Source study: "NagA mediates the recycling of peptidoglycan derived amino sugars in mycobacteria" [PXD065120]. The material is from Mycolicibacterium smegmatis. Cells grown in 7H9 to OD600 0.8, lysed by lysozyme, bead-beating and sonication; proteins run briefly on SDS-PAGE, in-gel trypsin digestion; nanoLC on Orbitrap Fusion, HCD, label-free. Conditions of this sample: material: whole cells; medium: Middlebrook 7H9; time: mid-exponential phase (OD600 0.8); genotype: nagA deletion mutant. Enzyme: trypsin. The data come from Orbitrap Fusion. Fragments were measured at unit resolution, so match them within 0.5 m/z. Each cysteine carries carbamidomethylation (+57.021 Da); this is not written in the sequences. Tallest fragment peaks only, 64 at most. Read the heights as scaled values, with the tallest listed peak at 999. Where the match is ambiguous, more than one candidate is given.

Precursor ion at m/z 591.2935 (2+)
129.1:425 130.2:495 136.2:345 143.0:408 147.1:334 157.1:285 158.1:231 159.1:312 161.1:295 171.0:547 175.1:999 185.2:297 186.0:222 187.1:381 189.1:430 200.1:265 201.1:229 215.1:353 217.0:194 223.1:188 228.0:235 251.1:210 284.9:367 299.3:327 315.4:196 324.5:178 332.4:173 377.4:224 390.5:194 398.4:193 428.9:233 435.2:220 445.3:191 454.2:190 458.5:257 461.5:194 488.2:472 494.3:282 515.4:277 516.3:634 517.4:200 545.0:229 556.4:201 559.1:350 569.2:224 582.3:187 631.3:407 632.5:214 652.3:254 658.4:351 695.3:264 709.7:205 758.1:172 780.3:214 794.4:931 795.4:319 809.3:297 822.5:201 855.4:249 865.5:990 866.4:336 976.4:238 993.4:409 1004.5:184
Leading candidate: STQAYDVLER (very high)
Modifications: none; Molecular formula: C50H80N14O19; Intensity explained: 37%; Bonds covered: 6 of 9
Peak annotations:
129.1 425 ?
130.2 495 ?
136.2 345 imm. Y
143.0 408 ?
147.1 334 ?
157.1 285 y1-H2O
158.1 231 ?
159.1 312 ?
161.1 295 a2
171.0 547 b2-H2O
175.1 999 y1
185.2 297 ?
186.0 222 ?
187.1 381 ?
189.1 430 b2
200.1 265 ?
201.1 229 ?
215.1 353 ?
217.0 194 ?
223.1 188 ?
228.0 235 ?
251.1 210 ?
284.9 367 ?
299.3 327 ?
315.4 196 ?
324.5 178 ?
332.4 173 ?
377.4 224 ?
390.5 194 ?
398.4 193 ?
428.9 233 ?
435.2 220 ?
445.3 191 ?
454.2 190 ?
458.5 257 ?
461.5 194 ?
488.2 472 ?
494.3 282 ?
515.4 277 ?
516.3 634 y4
517.4 200 y4 iso1
545.0 229 ?
556.4 201 ?
559.1 350 ?
569.2 224 ?
582.3 187 prec-H2O++
631.3 407 y5
632.5 214 y5 iso1
652.3 254 ?
658.4 351 ?
695.3 264 ?
709.7 205 ?
758.1 172 ?
780.3 214 ?
794.4 931 y6
795.4 319 y6 iso1
809.3 297 ?
822.5 201 ?
855.4 249 ?
865.5 990 y7
866.4 336 y7 iso1
976.4 238 ?
993.4 409 y8
1004.5 184 ?